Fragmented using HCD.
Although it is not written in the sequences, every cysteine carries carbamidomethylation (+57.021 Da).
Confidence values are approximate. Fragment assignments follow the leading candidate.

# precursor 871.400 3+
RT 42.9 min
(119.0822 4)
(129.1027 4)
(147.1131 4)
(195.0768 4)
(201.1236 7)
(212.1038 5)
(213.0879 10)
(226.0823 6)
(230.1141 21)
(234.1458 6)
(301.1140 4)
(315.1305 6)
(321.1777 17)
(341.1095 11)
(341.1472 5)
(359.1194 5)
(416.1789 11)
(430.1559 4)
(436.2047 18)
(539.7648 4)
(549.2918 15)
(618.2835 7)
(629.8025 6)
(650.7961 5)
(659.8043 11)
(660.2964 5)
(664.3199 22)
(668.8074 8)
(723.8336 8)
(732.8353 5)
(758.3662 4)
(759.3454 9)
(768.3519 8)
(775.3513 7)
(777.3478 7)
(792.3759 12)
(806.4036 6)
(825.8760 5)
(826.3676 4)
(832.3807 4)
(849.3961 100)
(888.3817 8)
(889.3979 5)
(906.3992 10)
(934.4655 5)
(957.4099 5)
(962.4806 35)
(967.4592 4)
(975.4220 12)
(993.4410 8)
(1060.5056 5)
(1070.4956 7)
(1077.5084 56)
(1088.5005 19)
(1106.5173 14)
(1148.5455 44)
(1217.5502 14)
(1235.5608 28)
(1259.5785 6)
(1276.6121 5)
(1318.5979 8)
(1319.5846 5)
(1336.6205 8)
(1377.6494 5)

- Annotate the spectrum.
  * 147.1131 = y1
* 234.1458 = y2
* 321.1777 = y3
* 436.2047 = y4
* 549.2918 = y5
* 664.3199 = y6
* 792.3759 = y7
* 849.3961 = y8
* 962.4806 = y9
* 1077.5084 = y10
* 1148.5455 = y11
* 1276.6121 = y12
* 1377.6494 = y13
* 359.1194 = b3
* 430.1559 = b4
* 777.3478 = b7
* 906.3992 = b8
* 993.4410 = b9
* 1106.5173 = b10
* 1235.5608 = b11
* 618.2835 = b11++
* 1336.6205 = b12
* 668.8074 = b12++
* 732.8353 = b13++
* 768.3519 = b14++
* 825.8760 = b15++
* 129.1027 = y1-H2O
* 775.3513 = y7-NH3
* 832.3807 = y8-NH3
* 1259.5785 = y12-NH3
* 629.8025 = y12-H2O++
* 226.0823 = b2-H2O
* 341.1095 = b3-H2O
* 759.3454 = b7-H2O
* 888.3817 = b8-H2O
* 975.4220 = b9-H2O
* 1088.5005 = b10-H2O
* 1217.5502 = b11-H2O
* 1318.5979 = b12-H2O
* 1319.5846 = b12-NH3
* 659.8043 = b12-H2O++
* 660.2964 = b12-NH3++
* 723.8336 = b13-H2O++
* 201.1236 = internal SL
* 212.1038 = internal TQ-H2O
* 230.1141 = internal TQ
* 301.1140 = internal NDA
* 315.1305 = internal QAD
* 416.1789 = internal TQAD

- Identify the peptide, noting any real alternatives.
  ENDAPHLESLETQADLGQDLDSSK
Estimated confidence: strong

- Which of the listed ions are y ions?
  y1, y2, y3, y4, y5, y6, y7, y8, y9, y10, y11, y12 and y13.

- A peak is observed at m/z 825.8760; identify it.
  At m/z 825.8760 the ion is b15++, which denotes the first 15 residues (ENDAPHLESLETQAD), charge 2+.

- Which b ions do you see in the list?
  b3, b4, b7, b8, b9, b10, b11, b12, b13, b14 and b15.

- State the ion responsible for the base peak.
  m/z 849.3961 corresponds to y8, i.e. the last 8 residues (GQDLDSSK), charge 1+.